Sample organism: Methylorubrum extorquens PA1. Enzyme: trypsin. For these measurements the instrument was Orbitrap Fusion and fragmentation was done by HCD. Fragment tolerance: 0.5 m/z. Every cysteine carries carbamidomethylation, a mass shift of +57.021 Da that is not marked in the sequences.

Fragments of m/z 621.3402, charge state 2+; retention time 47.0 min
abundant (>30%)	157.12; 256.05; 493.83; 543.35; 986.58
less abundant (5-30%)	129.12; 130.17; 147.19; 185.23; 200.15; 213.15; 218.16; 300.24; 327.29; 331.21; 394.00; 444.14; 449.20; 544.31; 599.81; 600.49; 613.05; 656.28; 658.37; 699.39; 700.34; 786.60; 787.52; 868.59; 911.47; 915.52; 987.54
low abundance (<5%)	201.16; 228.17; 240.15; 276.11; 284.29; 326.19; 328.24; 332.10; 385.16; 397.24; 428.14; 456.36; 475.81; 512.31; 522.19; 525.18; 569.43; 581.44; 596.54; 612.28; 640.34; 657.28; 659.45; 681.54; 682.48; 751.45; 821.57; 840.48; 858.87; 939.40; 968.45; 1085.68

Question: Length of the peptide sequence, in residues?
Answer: It contains 11 residues.

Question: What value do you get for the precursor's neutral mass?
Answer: 1240.666 Da. Working: subtract the proton mass 1.00728 from the m/z, then multiply by 2.

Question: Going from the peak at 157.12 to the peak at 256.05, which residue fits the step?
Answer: Gap: 98.93 | Match: valine (V) | Residue mass: 99.07

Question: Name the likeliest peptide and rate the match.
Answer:
- (carb)-LVAEKDPDLAK [0.90]

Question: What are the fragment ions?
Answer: 129.12: a1 or y1-H2O, 147.19: y1, 157.12: b1, 200.15: y2-H2O, 218.16: y2, 228.17: a2, 256.05: b2, 327.29: b3, 331.21: y3, 456.36: b4, 493.83: y9++, 543.35: y5, 544.31: y5 iso1, 640.34: y6-H2O, 658.37: y6, 659.45: y6 iso1, 699.39: b6, 700.34: b6 iso1, 786.60: y7, 787.52: y7 iso1, 911.47: b8, 915.52: y8, 968.45: y9-H2O, 986.58: y9, 987.54: y9 iso1, 1085.68: y10

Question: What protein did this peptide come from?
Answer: CoA ester lyase (BK022_25435, A0A1S1NV59), residues 334 to 344; number of other genes with the same peptide: 1.

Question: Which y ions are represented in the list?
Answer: y1, y2, y3, y5, y6, y7, y8, y9 and y10.